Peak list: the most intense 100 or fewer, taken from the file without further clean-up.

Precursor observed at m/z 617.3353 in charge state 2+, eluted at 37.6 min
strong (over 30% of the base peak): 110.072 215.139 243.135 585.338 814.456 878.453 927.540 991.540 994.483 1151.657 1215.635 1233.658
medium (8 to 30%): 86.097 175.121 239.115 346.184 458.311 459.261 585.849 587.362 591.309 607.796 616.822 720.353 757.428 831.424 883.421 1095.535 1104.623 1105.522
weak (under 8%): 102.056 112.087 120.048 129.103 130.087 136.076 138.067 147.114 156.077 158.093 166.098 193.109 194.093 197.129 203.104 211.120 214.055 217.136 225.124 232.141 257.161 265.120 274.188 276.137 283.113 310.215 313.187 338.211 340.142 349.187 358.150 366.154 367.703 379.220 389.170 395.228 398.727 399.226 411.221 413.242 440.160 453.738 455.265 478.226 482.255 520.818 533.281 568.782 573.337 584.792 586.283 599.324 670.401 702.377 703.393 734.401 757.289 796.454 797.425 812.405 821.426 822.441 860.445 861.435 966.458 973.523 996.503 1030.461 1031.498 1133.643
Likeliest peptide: ELIGSM[Oxidation]KINGR, probability 99%
Formula: C51H92N16O17S
Monoisotopic mass: 1232.6547 Da
Precursor mass error: +1.1 ppm
Share of listed intensity explained: 52%
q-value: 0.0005
Protein: U3 small nucleolar RNA-associated protein 18 homolog (UTP18, Q9Y5J1)
Residues: 374-384
Precursor neutral mass: 1232.656 Da
Assigned peaks: 86.097 imm. L/I; 102.056 a1+; 112.087 imm. R-NH3; 158.093 y1-NH3+; 175.121 y1+; 215.139 a2+; 225.124 b2-H2O+; 232.141 y2+; 243.135 b2+; 338.211 b3-H2O+; 346.184 y3+; 367.703 y6++; 379.220 y7-CH4SO++; 395.228 b4-H2O+; 411.221 y7++; 413.242 b4+; 585.338 prec-CH4SO++; 587.362 y5+; 670.401 y6-CH4SO+; 734.401 y6+; 814.456 y8-CH4SO+; 821.426 y7+; 860.445 y8-H2O+; 861.435 y8-NH3+; 878.453 y8+; 927.540 y9-CH4SO+; 973.523 y9-H2O+; 991.540 y9+; 1104.623 y10+; 1233.658 prec+
Looks chimeric with: HTYEEDAIVR [z=2] - 239.115 b2+; 274.188 y2+; 458.311 y4+; 573.337 y5+; 702.377 y6+; 831.424 y7+; 994.483 y8+; 1095.535 y9+

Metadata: The sample was sourced from Homo sapiens. Conditions of this sample: extract: MHC class I immunoprecipitated peptides. Sample preparation did not include digestion with a protease. Instrument: orbitrap.